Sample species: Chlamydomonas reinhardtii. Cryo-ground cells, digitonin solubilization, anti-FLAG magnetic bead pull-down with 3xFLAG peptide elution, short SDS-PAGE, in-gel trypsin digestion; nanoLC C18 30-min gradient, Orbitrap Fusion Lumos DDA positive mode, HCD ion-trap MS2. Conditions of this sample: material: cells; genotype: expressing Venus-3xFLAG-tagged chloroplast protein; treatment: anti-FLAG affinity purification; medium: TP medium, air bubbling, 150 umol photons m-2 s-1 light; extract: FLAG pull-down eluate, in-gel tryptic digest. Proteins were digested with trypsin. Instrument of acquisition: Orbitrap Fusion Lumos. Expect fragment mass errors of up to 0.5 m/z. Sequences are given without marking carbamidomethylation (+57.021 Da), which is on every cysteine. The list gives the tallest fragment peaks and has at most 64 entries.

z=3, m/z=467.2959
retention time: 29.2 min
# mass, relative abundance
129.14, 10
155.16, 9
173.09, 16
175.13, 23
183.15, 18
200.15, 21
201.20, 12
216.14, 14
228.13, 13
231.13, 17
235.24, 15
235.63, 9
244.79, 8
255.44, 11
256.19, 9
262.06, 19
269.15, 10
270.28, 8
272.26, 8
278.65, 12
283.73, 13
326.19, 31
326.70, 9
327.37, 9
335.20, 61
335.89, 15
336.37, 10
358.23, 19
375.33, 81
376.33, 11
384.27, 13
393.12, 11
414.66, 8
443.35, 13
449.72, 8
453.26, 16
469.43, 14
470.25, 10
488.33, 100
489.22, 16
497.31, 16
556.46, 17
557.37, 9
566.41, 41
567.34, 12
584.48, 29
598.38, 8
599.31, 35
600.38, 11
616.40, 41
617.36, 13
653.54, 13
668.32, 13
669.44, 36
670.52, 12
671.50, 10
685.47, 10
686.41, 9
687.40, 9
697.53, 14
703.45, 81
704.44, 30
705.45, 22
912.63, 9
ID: RKVLSLSQILSR
Assignment confidence: near certain, 99%
Calculated mass: 1398.8671 Da | Mass error: -0.9 ppm | Explained intensity: 47% | Bond coverage: 8 of 11 | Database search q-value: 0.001 | Organism: Chlamydomonas reinhardtii | Order taken from the database: R1-V3, L10-S11
Explained peaks: {"y1+ +R": 175.13, "y3+ +LS": 375.33, "y4+ +I": 488.33, "y4++": 244.79, "y5+ +Q": 616.40, "y6+ +S": 703.45, "b3+ +RKV": 384.27, "b4+ +L": 497.31, "b5+ +S": 584.48, "b6+ +L": 697.53, "b8+ +SQ": 912.63, "y3-NH3+": 358.23, "y5-H2O+": 598.38, "b5-H2O+": 566.41, "a1+": 129.14, "a5+": 556.46, "y3+ isotope": 376.33, "y4+ isotope": 489.22, "y5+ isotope": 617.36, "y6+ isotope": 704.44}